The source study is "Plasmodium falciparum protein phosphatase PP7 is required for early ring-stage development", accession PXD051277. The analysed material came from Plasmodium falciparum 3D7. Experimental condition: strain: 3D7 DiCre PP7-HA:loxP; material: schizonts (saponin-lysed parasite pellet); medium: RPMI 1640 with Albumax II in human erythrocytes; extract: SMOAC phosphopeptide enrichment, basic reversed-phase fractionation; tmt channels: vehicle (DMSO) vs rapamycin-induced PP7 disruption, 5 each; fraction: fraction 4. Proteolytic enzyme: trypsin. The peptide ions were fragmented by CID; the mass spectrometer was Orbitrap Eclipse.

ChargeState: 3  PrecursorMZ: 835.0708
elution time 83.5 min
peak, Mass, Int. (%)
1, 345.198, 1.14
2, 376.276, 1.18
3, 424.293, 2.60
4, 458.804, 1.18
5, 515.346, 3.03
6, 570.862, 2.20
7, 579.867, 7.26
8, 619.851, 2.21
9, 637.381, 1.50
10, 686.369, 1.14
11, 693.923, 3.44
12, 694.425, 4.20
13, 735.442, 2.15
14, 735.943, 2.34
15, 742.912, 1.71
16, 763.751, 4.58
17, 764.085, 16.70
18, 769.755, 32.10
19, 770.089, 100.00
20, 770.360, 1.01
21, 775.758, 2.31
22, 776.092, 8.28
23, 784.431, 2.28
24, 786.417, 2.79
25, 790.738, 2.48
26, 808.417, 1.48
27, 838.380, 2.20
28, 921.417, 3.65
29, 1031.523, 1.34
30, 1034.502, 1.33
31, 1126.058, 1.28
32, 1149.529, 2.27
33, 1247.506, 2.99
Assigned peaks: 376.276 (y1 +K[TMT6plex]), 424.293 (y3^2+ +NK[TMT6plex]), 686.369 (y7^2+), 742.912 (y8^2+ +L), 345.198 (b1 +[TMT6plex]-D), 838.380 (b5), 1247.506 (b8 +T[Phospho]LD), 458.804 (y4-H3PO4^2+), 515.346 (y5-H3PO4^2+), 579.867 (y6-H3PO4^2+), 619.851 (y6-H2O^2+), 637.381 (y7-H3PO4^2+), 693.923 (y8-H3PO4^2+), 784.431 (y9-H3PO4^2+), 921.417 (b6-H3PO4), 1034.502 (b7-H3PO4), 1149.529 (b8-H3PO4), 694.425 (y8-H3PO4^2+ isotope)
Best hit: [TMT6plex]-DNTYDT[Phospho]LDELS[Phospho]NK[TMT6plex]K[TMT6plex]
Certainty: 98%
Not ruled out: n/a
PTMs: a TMT 6/10/11-plex tag on the N-terminus, phosphorylation on T6, phosphorylation on S11, a TMT 6/10/11-plex tag on K13 and a TMT 6/10/11-plex tag on K14
Monoisotopic mass: 2502.1901 Da
Mass error: +0.2 ppm
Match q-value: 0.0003
Protein: RAVE complex protein Rav1 C-terminal domain-containing protein (PF3D7_0804500, A0A143ZZV5)
Taxon: Plasmodium falciparum